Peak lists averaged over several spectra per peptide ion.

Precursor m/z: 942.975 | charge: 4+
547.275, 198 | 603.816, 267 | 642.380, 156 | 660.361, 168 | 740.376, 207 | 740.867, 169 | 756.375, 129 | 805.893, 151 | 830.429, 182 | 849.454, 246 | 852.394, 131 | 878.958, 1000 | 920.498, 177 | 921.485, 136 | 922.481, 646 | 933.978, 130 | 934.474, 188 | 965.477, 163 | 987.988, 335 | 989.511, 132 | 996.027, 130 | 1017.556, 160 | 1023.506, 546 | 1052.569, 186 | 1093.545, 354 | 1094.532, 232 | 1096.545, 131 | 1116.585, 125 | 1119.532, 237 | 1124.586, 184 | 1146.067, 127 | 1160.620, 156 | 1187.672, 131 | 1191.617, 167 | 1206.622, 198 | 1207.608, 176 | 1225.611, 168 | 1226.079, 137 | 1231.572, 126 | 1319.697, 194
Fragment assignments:
ion	m/z
y10	1160.620
y15(2+)	830.429
y16(2+) +P	878.958
y17(2+) +S	922.481
y18(2+) +M	987.988
y19(2+) +A	1023.506
y22(2+) +C[Carbamidomethyl]MI	1225.611
y29(3+)	1094.532
b7	852.394
b8 +L	965.477
b9 +Q	1093.545
b9(2+)	547.275
b10 +I	1206.622
b10(2+)	603.816
b11 +L	1319.697
b11(2+)	660.361
b12(2+) +C[Carbamidomethyl]	740.376
b13(2+) +M	805.893
b12(2+) isotope	740.867
b10 isotope	1207.608
Assignment: DMIQNHLLQILC[Carbamidomethyl]MIAMSPPSDLSADSIRDEKVK
Est. probability: 90%
Lower-ranked matches: none
Mods: carbamidomethylation on C12; Backbone bonds with an ion: 14 of 32; From protein: Glucose-6-phosphate 1-dehydrogenase (zwf, P0AC53); Protein positions: 234-266; Protein's organism: Escherichia coli; Residues whose order the peaks leave open: D1-Q4, N5-L7, P19-S23, A24-K33

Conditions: The origin of the sample is Escherichia coli. How were the ions fragmented? By HCD.